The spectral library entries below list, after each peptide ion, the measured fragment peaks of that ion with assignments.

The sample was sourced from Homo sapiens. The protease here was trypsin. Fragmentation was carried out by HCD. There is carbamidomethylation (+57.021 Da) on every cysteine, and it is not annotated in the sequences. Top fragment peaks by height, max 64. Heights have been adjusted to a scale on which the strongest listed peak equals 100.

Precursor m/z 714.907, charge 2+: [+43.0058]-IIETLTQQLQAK
157.10   100 (b1)
816.46   95 (y7)
129.10   79 (a1)
270.18   75 (b2)
1030.59   73 (y9)
1159.63   51 (y10)
482.26   46 (b4-H2O)
929.54   44 (y8)
218.15   43 (y2)
399.22   36 (b3)
215.14   34 (int(TL))
243.13   33 (int(IE))
346.21   29 (y3)
595.35   27 (b5-H2O)
147.11   25 (y1)
459.29   23 (y4)
500.21   22
587.35   22 (y5)
120.08   22
1272.71   20 (y11)
136.08   19
344.18   19 (int(IET))
326.17   19 (int(IET-H2O))
500.27   17 (b4)
227.18   14
187.14   13 (int(TL-CO))
199.18   12
329.18   12 (y3-NH3)
280.13   11
356.22   11
554.30   11
628.36   10 (y11-H2O++ 13C)
1141.62   10 (y10-H2O)
435.22   10
205.10   9
698.38   9 (y6-NH3)
627.86   9 (y11-H2O++)
368.16   8
328.20   8 (y3-H2O)
506.79   8 (y9-H2O++)
337.15   8
378.20   7
582.29   7
439.26   7
799.43   6 (y7-NH3)
1083.60   6 (b9)
101.07   6 (immonium Q)
242.19   6 (a2)
564.28   6
841.42   5
571.32   5 (y10-H2O++)
705.90   5 (precursor-H2O++)
1012.58   5 (y9-H2O)
130.09   5 (y1-NH3)
613.36   5 (b5)
213.09   5 (int(ET-H2O))
330.17   5
185.13   5
970.52   5 (b8)
898.44   5
283.13   5
696.39   4 (b6-H2O)
231.10   4 (int(ET))
912.52   4 (y8-NH3)
Probability: 99%

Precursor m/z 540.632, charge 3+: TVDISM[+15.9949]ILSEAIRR
678.39   100 (y12-CH4SO++)
173.13   95 (a2)
710.38   50 (y12++)
620.87   29 (y11-CH4SO++)
201.12   28 (b2)
564.33   23 (y10-CH4SO++)
316.15   13 (b3)
652.87   12 (y11++)
596.33   12 (y10++)
175.12   11 (y1)
714.39   8 (y6-NH3)
827.47   7 (y7-NH3)
128.11   7
669.88   5
129.10   4
669.38   4
229.12   4 (int(DI))
701.38   4 (y12-H2O++)
727.92   4 (y13-CH4SO++)
520.81   4 (y9-CH4SO++)
731.41   4 (y6)
298.14   3 (b3-H2O)
479.30   3 (y8++)
515.34   3 (y4)
844.50   3 (y7)
940.56   3 (y8-NH3)
393.22   3
235.07   3 (int(SM[+15.9949]))
650.35   3
759.92   3 (y13++)
381.18   2
575.31   2
155.12   2
422.75   2 (y7++)
688.40   2
644.37   2
1181.65   2
284.16   2
1110.63   2
445.17   2
498.32   2 (y4-NH3)
348.16   2 (int(ISM[+15.9949]))
552.81   2 (y9++)
627.36   2 (y5-NH3)
463.19   1 (int(DISM[+15.9949]))
507.81   1
1023.58   1
110.10   1
611.87   1
366.21   1 (y6++)
399.19   1
654.36   1
1199.66   1
215.10   1 (int(VD))
183.11   1 (b2-H2O)
784.46   1
643.86   1 (y11-H2O++)
555.32   1
512.27   1
Probability: 99%